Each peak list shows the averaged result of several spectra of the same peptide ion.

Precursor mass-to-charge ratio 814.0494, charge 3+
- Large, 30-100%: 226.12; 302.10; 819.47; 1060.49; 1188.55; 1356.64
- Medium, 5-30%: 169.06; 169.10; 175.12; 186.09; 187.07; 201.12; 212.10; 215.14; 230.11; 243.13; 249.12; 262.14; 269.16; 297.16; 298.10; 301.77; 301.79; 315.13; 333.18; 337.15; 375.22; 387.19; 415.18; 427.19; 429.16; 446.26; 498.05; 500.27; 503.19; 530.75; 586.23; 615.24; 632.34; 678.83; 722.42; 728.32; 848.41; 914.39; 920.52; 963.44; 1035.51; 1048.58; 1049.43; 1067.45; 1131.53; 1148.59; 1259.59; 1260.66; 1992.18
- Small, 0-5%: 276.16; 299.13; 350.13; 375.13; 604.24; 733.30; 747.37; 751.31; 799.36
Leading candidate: GEDIIDFSMGN[+0.9840]PDGATPPHIVEK
Confidence: 90%
Mods: deamidation on N11
Formula: C106H162N26O38S
Intensity explained: 29%
Organism: Escherichia coli
Order taken from the database: G1-E2, I5-N11, P12-D13, G14-A15, P18-I20, E22-K23
Interpreted peaks:
* 276.16 = y2
* 375.22 = y3
* 722.42 = y6
* 819.47 = y7
* 920.52 = y8
* 1048.58 = y10
* 1260.66 = y12
* 187.07 = b2
* 302.10 = b3
* 415.18 = b4
* 169.06 = b2-H2O
* 387.19 = a4
* 212.10 = int. GAT-H2O
* 230.11 = int. GAT
* 350.13 = int. DFS

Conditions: Sample source (organism): Escherichia coli. The method of fragmentation was HCD.